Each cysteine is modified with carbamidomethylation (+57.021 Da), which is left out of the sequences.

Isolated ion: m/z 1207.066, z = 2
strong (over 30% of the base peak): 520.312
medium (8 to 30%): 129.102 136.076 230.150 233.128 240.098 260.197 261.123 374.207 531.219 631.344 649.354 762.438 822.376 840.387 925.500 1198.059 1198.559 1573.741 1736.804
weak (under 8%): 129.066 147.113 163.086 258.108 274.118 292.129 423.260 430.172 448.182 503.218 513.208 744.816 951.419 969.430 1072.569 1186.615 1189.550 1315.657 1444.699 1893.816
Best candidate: EQW[Trp->Kynurenin]TKYEEENFYLEPYLK (fairly confident, 90%)
Mods: oxidation to kynurenine on W3; Molecular formula: C113H157N23O36; Matched intensity: 94%; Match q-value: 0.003; From protein: Cytochrome b-c1 complex subunit 7 (UQCRB, P14927); Protein's organism: Homo sapiens
Identified fragments:
y4 520.312
b2-H2O 240.098
internal PY 261.123
y2 260.197
prec-NH3++ 1198.559
y1-H2O 129.102
y5 649.354
y5-H2O 631.344
y13 1736.804
internal PYL 374.207
prec-H2O++ 1198.059
internal PY-CO 233.128
y12 1573.741
y6 762.438
immonium Y 136.076
b6-H2O 822.376
y7 925.500
internal TK 230.150
b6 840.387
b4-H2O 531.219
b3-H2O 430.172
y11 1444.699
y1 147.113
y3 423.260
b7 969.430
b2 258.108
y10 1315.657
internal W[Trp->Kynurenin]T 292.129
internal W[Trp->Kynurenin]T-H2O 274.118
b14 1893.816
y9 1186.615
y8 1072.569
b3 448.182
b11++ 744.816
b7-H2O 951.419

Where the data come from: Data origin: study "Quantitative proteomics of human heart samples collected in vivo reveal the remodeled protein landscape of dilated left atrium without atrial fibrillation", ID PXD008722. Biological source: Homo sapiens. Conditions of this sample: material: right atrium biopsy; clinical group: mitral valve regurgitation; fraction: 12. Digestion of the proteins employed trypsin. Spectra from Q Exactive, fragmentation method HCD.